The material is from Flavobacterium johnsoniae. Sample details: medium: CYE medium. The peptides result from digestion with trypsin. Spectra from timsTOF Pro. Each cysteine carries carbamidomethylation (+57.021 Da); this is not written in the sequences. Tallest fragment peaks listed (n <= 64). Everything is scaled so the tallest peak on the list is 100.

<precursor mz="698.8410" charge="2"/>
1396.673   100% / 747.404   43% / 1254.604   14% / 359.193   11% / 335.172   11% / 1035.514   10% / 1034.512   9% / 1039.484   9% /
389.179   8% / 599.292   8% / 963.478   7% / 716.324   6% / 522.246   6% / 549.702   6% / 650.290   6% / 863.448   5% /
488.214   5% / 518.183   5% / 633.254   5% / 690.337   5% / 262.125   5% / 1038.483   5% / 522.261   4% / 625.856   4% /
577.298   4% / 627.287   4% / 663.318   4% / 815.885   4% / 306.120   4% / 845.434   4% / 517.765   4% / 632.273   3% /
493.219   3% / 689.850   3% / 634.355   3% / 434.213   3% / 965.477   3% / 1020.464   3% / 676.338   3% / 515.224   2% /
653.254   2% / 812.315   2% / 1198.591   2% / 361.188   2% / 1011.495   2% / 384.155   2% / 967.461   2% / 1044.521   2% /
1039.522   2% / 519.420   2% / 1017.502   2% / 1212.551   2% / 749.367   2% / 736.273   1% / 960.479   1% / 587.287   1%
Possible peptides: {"AAGYATDPKYPDK": 0.99}
PTMs: none
Share of listed intensity explained: 62%
Backbone bonds with an ion: 8 of 12
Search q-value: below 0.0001
Precursor neutral mass: 1395.667 Da
Order not fixed by the main ion series: T6-D7, P8-K9, P11-K13
Annotated peaks:
359.193	y3
517.765	y9^2
522.261	y4
599.292	y10^2
632.273	b7-H2O
650.290	b7
663.318	y12^2
690.337	precursor-NH3^2
747.404	y6
963.478	y8
1017.502	y9-NH3
1020.464	b10-H2O
1034.512	y9
1035.514	y9 isotope
1038.483	b10
1254.604	y11
1396.673	precursor